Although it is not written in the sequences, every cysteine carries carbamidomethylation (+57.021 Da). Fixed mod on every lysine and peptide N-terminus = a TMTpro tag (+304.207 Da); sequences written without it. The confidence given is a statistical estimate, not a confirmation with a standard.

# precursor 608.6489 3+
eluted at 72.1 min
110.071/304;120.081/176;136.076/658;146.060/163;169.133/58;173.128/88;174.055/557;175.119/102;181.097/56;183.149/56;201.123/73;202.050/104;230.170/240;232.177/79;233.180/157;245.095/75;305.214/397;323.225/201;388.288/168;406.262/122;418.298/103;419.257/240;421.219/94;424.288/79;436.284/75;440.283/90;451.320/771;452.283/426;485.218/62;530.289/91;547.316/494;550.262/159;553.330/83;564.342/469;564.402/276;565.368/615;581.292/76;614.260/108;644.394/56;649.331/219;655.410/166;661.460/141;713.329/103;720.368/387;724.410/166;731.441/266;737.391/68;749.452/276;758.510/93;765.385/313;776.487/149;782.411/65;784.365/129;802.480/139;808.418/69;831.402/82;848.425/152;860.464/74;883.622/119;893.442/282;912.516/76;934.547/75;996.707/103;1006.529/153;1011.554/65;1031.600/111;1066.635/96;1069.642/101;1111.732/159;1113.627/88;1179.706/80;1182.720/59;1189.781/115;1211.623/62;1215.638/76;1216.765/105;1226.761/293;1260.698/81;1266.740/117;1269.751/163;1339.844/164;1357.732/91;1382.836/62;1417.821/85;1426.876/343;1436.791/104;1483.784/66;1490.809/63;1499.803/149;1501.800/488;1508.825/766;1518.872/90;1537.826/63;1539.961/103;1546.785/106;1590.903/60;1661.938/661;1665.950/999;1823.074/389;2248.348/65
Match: FLPSYQAVEYM(+15.99)R (99%)
Formula: C78[13C]7H127N17[15N]2O23S; Precursor mass error: +0.0 ppm; Cleavages seen: 9 of 11; Protein match: N(4)-(Beta-N-acetylglucosaminyl)-L-asparaginase (Aga, P30919); Location: 265-276; Observed mass: 1822.925 Da
Explained peaks: 120.08: Imm-F; 136.08: Imm-Y; 175.12: y1; 305.21: tag ion; 421.22: y3-CH4SO; 424.29: a1; 452.28: b1; 485.22: y3; 550.26: y4-CH4SO; 565.37: b2; 614.26: y4; 649.33: y5-CH4SO; 713.33: y5; 720.37: y6-CH4SO; 731.44: b4-H2O; 749.45: b4; 784.37: y6; 848.43: y7-CH4SO; 912.52: b5

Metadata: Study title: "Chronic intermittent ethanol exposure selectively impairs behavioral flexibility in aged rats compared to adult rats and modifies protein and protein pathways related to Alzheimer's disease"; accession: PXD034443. Organism of origin: Rattus norvegicus. Sample conditions: material: hippocampus; time: aged (70 weeks old at start); tmt mix: ethanol gavage and water gavage rats; fraction: 11. Proteolysis: trypsin. Spectra from Q Exactive HF.